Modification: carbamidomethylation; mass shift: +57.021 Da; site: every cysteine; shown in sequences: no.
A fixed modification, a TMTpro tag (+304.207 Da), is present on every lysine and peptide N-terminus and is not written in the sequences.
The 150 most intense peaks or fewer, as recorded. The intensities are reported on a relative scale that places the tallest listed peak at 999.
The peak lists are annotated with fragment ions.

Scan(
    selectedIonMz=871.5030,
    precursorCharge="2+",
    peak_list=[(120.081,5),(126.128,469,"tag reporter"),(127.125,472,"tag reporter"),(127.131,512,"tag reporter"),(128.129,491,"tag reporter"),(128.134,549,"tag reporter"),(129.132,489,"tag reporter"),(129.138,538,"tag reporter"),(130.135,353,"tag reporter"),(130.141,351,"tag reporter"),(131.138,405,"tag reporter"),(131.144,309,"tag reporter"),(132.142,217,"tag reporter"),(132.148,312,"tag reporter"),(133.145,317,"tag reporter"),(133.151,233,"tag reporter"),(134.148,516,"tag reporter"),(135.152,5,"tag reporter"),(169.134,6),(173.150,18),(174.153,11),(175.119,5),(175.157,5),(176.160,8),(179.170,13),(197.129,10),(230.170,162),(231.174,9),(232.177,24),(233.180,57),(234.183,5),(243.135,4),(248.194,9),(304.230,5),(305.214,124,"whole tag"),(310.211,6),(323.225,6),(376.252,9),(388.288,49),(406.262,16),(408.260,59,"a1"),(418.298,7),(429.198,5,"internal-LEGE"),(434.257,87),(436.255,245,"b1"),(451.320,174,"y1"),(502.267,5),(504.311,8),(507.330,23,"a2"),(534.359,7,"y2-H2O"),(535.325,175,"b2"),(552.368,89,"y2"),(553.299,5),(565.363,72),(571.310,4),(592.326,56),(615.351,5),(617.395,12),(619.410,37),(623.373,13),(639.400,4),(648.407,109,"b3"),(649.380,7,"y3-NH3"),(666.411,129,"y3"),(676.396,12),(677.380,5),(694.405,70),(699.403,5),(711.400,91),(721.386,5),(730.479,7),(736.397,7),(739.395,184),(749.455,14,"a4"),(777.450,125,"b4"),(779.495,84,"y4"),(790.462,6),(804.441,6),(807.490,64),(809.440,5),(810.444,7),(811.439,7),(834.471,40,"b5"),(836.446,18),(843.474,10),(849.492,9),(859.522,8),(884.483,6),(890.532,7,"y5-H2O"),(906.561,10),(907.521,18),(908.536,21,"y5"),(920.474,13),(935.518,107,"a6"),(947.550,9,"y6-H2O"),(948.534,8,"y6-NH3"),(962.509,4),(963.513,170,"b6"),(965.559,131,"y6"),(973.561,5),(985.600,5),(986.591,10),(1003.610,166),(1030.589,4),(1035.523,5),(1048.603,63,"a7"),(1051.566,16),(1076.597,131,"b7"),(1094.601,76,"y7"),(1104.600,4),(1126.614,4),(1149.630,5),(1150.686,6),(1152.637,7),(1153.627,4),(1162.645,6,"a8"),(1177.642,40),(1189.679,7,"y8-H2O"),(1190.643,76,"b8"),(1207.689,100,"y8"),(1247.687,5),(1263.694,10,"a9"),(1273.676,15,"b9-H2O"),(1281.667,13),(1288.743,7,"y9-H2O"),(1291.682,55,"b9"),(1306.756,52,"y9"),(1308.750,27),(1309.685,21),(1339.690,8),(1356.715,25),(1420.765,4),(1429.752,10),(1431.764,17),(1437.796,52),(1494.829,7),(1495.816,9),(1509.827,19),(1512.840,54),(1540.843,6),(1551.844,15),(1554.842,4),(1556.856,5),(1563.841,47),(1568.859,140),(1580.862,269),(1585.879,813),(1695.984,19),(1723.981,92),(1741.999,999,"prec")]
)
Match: MVLEGEINTK, firm, 99%
Mods: only the fixed ones | Elemental formula: C64[13C]14H134N14[15N]4O23S | Bonds covered: 9 of 9 | From protein: Alpha-aminoadipic semialdehyde synthase, mitochondrial-like (LOC103060009, A0A9F2RAG2) | Protein positions: 121-130 | Residues the ladder does not order: none

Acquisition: The sample derives from Python bivittatus. Recorded for this sample: material: heart ventricle tissue; mixed: pooled feeding timepoints (TMT multiplex). Digested with trypsin. These spectra were measured on Q Exactive HF-X. Fragment m/z values are singly charged equivalents where a charge could be assigned, and as recorded otherwise.